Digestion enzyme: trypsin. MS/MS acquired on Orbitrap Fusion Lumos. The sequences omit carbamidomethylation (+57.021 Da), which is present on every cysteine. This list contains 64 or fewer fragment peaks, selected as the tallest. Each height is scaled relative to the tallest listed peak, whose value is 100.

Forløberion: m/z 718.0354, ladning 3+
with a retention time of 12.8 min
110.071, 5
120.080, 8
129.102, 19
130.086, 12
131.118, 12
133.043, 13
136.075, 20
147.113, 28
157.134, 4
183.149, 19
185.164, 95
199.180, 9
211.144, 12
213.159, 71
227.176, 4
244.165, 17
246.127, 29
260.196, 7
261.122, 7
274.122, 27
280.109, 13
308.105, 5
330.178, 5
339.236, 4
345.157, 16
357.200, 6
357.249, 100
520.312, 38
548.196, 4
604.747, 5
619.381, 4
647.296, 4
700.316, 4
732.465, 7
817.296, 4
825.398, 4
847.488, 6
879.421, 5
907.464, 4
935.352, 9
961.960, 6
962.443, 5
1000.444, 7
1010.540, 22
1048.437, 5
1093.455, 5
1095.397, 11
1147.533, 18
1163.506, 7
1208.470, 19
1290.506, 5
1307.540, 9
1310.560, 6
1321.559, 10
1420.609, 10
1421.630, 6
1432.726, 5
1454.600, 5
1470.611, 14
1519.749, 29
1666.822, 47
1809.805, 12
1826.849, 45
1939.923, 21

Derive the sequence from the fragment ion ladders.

Precursor at m/z 718.0354 and 3+, hence neutral mass 2151.084 Da.

Reading from the C-terminal end, the y series starts at water plus a proton (19.018):
y1 147.113: +128.095 = K
y2 260.196: +113.083 = L/I
y3 357.249: +97.053 = P
y4 520.312: +163.063 = Y
y5 619.381: +99.069 = V
y6 732.465: +113.084 = L/I
y7 847.488: +115.023 = D
y? 1432.726: +585.238 = an unread stretch
y? 1519.749: +87.023 = S
y? 1666.822: +147.073 = F
y? 1826.849: +160.027 = C(+57.02)
y? 1939.923: +113.074 = L/I
Last y ion to whole peptide (MH+): 212.17 = maybe L/I + V; order not shown

These steps get as far as <gap 212.17>LCFS<gap 585.238>DLVYPLK, leaving the gaps open. I and L are not distinguished.

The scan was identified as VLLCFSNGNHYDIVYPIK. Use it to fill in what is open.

Gap 212.17 -> VL (212.152)
Gap 585.238 -> NGNHY (585.230)
Peptide mass: 2151.082 Da (calculated).

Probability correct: 99%
Ion assignments: 147.113 [y1]; 260.196 [y2]; 357.249 [y3]; 520.312 [y4]; 619.381 [y5]; 732.465 [y6]; 847.488 [y7]; 1432.726 [y12]; 1519.749 [y13]; 1666.822 [y14]; 1826.849 [y15]; 1939.923 [y16]; 213.159 [b2]; 129.102 [y1-H2O]; 130.086 [y1-NH3]; 339.236 [y3-H2O]; 825.398 [y14-NH3²⁺]; 961.960 [y16-NH3²⁺]; 185.164 [a2]; 183.149 [int PI-CO]; 199.180 [int LL-CO]; 211.144 [int PI]; 227.176 [int LL]; 246.127 [int LC-CO]; 261.122 [int YP]; 274.122 [int LC]; 280.109 [int CF-CO]; 308.105 [int CF]; 110.071 [immonium H]; 120.080 [immonium F]; 133.043 [immonium C(cam)]; 136.075 [immonium Y]